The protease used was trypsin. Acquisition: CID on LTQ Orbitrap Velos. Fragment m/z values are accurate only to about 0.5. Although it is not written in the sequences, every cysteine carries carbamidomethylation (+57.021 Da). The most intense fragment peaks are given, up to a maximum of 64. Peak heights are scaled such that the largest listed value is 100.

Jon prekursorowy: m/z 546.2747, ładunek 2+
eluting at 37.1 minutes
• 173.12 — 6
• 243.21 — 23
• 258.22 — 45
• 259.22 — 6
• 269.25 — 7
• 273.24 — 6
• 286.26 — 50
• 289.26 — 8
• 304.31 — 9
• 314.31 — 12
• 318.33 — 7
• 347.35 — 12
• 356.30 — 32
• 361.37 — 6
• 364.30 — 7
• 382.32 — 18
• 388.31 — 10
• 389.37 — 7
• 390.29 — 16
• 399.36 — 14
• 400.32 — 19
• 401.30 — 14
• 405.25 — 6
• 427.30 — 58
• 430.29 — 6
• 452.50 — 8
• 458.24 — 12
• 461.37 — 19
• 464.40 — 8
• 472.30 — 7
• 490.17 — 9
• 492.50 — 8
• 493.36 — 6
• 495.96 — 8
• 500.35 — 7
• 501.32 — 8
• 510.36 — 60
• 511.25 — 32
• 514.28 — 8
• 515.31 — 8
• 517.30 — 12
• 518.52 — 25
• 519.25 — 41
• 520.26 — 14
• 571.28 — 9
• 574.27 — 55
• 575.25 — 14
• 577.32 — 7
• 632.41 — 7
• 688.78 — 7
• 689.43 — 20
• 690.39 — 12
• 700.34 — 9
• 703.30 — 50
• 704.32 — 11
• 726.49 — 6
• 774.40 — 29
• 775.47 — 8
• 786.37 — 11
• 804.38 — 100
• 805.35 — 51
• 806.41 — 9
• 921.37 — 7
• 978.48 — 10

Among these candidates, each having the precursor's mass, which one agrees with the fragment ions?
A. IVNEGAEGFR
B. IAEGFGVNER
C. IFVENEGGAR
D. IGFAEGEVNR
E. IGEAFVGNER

D. How many b and y ions does each candidate match? 3 for A, 10 for B, 2 for C, 13 for D and 8 for E.

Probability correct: 99%
Matched peaks: 289.26 [y2]; 388.31 [y3]; 517.30 [y4]; 574.27 [y5]; 703.30 [y6]; 774.40 [y7]; 921.37 [y8]; 461.37 [y8(2+)]; 978.48 [y9]; 704.32 [b7]; 490.17 [y9(2+) or a5]